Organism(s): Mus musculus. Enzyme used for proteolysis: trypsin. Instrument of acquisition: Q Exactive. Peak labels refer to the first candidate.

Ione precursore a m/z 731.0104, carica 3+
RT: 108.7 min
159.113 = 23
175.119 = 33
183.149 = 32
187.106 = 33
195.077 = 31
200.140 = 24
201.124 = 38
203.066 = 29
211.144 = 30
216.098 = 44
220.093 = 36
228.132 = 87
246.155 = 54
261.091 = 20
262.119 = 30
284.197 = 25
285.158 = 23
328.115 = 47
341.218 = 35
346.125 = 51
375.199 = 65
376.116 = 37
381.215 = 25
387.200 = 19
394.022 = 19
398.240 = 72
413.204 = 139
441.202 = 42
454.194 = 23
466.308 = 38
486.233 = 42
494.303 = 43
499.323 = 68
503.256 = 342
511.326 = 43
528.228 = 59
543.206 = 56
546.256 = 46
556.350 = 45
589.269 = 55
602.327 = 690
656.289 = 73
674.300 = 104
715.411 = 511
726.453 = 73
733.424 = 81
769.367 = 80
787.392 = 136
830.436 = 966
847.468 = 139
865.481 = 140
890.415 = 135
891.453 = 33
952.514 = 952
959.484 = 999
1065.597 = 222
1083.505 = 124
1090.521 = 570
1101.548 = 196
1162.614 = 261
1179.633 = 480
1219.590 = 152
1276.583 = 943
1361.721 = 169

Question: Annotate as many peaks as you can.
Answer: {"y1": 175.119, "internal VQ-CO": 200.140, "internal IS": 201.124, "internal SQ": 216.098, "internal VQ": 228.132, "y2": 246.155, "internal EM": 261.091, "b3-H2O": 328.115, "internal IVQ": 341.218, "b3": 346.125, "y3": 375.199, "internal MED": 376.116, "b4-H2O": 441.202, "y4-NH3": 486.233, "y4": 503.256, "b5-H2O": 528.228, "y5": 602.327, "b6-H2O": 656.289, "b6": 674.300, "y6": 715.411, "b7-H2O": 769.367, "b7": 787.392, "y7": 830.436, "y8": 959.484, "b10-H2O": 1083.505, "y9": 1090.521, "y11": 1276.583}

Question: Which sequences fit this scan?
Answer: ETDISQIQGEMEDIVQEAR
P(correct): 0.99

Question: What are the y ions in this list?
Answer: y1, y2, y3, y4, y5, y6, y7, y8, y9 and y11.

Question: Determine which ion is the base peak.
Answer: Ion y8 is the peak at m/z 959.484: the last 8 residues (EDIVQEAR), charge 1+.

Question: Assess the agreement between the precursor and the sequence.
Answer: The computed m/z is 731.0110; the error is therefore -0.8 ppm.

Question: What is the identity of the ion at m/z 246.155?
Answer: m/z 246.155 is due to y2, that is, the last 2 residues (AR), charge 1+.